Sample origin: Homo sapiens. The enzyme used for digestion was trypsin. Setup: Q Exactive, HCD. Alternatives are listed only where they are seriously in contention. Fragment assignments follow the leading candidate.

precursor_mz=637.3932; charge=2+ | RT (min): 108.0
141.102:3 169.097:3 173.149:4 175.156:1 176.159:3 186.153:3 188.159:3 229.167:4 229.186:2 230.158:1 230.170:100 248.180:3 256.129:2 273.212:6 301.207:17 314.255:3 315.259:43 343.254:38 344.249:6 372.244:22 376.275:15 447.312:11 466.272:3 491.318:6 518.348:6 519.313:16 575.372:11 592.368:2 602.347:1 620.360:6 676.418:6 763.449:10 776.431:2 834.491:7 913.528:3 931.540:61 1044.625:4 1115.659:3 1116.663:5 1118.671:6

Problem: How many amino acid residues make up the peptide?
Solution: 9 residues.

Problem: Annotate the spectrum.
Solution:
PA-CO internal	141.102
PA internal	169.097
cleaved tag	230.170
PAS internal	256.129
a1	315.259
b1	343.254
y1	376.275
y2	447.312
y8^2	466.272
y3	518.348
y4	575.372
y5	676.418
y6	763.449
y7	834.491
y8-H2O	913.528
y8	931.540

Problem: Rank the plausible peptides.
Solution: (+229.16)-IPASTGAAK(+229.16)
Confidence in the match: good, 90%

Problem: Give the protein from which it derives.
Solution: Glyceraldehyde-3-phosphate dehydrogenase (GAPDH, P04406), residues 207 to 215 (other genes whose proteins hold it: 1).